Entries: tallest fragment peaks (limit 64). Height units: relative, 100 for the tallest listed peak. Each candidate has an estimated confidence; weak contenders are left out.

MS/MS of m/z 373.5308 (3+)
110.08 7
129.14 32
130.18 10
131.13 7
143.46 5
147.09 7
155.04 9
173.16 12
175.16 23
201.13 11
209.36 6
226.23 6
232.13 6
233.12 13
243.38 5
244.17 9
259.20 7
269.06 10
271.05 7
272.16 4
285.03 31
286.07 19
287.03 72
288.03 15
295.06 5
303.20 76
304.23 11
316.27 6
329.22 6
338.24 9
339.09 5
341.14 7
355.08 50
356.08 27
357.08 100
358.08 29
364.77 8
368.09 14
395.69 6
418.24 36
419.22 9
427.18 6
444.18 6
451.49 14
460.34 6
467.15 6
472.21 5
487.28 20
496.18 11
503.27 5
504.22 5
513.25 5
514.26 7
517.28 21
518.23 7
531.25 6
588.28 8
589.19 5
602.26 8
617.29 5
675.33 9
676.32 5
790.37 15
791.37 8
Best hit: KAEDSAVDKR [0.99]
Modifications: none
Calculated monoisotopic mass: 1117.5728 Da
Backbone bonds with an ion: 9 of 9
Neutral mass: 1117.571 Da
Residues whose order the peaks leave open: none
What each peak is:
110.08 7 ?
129.14 32 ?
130.18 10 ?
131.13 7 ?
143.46 5 ?
147.09 7 ?
155.04 9 ?
173.16 12 ?
175.16 23 y1+
201.13 11 ?
209.36 6 ?
226.23 6 ?
232.13 6 ?
233.12 13 ?
243.38 5 ?
244.17 9 ?
259.20 7 ?
269.06 10 ?
271.05 7 ?
272.16 4 ?
285.03 31 ?
286.07 19 ?
287.03 72 ?
288.03 15 ?
295.06 5 ?
303.20 76 y2+
304.23 11 ?
316.27 6 ?
329.22 6 b3+
338.24 9 y6++
339.09 5 ?
341.14 7 ?
355.08 50 ?
356.08 27 ?
357.08 100 ?
358.08 29 ?
364.77 8 ?
368.09 14 ?
395.69 6 y7++
418.24 36 y3+
419.22 9 y3+ isotope
427.18 6 b4-NH3+
444.18 6 b4+
451.49 14 ?
460.34 6 y8++
467.15 6 ?
472.21 5 ?
487.28 20 ?
496.18 11 y9++
503.27 5 ?
504.22 5 ?
513.25 5 b5-H2O+
514.26 7 ?
517.28 21 y4+
518.23 7 y4+ isotope
531.25 6 b5+
588.28 8 y5+
589.19 5 ?
602.26 8 b6+
617.29 5 ?
675.33 9 y6+
676.32 5 y6+ isotope
790.37 15 y7+
791.37 8 y7+ isotope

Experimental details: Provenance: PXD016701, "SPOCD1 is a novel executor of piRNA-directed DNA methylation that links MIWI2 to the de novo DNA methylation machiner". Organism of origin: Mus musculus. The sample: material: foetal testis; time: embryonic day 16.5; genotype: wild type; treatment: benzonase; extract: anti-HA immunoprecipitation. Digestion: trypsin. The fragmentation method was HCD, and the measurements were made on Orbitrap Fusion Lumos. Fragment tolerance: 0.5 m/z.